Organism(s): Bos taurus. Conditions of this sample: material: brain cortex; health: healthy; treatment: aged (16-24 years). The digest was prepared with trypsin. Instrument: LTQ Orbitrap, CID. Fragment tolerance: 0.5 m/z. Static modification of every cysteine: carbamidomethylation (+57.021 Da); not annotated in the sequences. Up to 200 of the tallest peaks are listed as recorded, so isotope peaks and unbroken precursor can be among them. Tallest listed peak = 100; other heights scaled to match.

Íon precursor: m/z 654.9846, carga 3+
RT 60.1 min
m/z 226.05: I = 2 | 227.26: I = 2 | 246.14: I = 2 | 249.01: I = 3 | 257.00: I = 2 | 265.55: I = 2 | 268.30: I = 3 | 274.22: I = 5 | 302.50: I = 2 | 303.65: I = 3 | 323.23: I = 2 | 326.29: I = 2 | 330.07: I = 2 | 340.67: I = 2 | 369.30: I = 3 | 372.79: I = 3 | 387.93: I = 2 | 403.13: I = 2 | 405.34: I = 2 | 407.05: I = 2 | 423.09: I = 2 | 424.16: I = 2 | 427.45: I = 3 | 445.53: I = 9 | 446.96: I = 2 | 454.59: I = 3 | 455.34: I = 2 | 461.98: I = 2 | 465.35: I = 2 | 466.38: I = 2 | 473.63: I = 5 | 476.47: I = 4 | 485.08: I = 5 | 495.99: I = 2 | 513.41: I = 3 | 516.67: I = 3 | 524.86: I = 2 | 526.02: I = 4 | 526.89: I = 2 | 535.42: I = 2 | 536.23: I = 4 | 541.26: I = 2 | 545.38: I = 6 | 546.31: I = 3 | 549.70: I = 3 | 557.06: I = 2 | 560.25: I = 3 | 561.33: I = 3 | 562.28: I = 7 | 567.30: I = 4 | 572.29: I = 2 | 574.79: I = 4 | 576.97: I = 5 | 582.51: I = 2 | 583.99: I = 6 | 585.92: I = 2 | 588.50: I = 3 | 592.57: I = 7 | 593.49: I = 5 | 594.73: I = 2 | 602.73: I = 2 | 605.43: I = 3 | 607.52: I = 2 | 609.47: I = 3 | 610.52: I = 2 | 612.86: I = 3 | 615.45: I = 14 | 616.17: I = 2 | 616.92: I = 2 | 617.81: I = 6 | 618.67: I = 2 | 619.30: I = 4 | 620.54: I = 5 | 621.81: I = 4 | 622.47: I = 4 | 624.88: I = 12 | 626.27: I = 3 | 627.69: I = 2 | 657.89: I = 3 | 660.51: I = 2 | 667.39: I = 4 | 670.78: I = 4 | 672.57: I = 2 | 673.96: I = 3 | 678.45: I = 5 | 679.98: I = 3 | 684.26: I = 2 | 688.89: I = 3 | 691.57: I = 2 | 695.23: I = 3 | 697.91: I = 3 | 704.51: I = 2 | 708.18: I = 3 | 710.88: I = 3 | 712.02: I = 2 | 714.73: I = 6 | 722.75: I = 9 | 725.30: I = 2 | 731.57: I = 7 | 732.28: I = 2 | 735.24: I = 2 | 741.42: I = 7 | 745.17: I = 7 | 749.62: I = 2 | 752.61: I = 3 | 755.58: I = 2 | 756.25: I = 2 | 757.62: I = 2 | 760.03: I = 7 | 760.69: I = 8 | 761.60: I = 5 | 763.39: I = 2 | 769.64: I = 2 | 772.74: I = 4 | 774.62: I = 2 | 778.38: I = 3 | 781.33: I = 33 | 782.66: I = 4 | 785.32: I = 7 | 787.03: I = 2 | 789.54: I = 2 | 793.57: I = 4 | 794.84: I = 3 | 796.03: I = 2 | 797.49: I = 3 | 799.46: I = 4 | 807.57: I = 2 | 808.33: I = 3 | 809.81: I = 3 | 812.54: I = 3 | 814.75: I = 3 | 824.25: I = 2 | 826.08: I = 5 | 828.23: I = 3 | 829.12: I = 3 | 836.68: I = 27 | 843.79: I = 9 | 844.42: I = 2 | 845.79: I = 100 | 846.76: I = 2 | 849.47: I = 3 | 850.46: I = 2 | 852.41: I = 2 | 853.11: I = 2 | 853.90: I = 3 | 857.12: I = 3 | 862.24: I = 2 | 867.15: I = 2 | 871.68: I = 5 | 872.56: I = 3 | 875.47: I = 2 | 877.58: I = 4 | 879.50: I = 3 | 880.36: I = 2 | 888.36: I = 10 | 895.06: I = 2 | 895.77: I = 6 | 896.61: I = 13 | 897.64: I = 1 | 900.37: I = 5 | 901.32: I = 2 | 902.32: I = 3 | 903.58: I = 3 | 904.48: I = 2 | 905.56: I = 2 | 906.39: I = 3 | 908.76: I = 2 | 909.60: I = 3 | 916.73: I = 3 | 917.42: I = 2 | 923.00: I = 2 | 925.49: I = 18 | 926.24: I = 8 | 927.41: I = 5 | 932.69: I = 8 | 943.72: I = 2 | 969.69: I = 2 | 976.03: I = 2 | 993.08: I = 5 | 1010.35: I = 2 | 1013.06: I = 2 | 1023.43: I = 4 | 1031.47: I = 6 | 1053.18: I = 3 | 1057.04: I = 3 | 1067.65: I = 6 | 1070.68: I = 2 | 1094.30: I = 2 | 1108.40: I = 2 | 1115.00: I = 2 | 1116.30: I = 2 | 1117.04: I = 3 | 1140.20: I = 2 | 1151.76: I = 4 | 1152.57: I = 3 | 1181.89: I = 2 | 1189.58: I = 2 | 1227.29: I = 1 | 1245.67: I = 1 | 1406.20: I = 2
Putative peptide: LCEVEEGDKEDVDKAVK
Assignment confidence: secure
Close rivals: none
Modified residues: only the fixed ones; Mass error: +3.5 ppm; Protein match: Aldehyde dehydrogenase 1A1 (ALDH1A1, P48644); Taxon: Bos taurus
Peak labels: 845.79 -> y15^2, 781.33 -> y14^2, 836.68 -> y15-H2O^2, 925.49 -> y16^2, 722.75 -> y13-H2O^2, 445.53 -> y4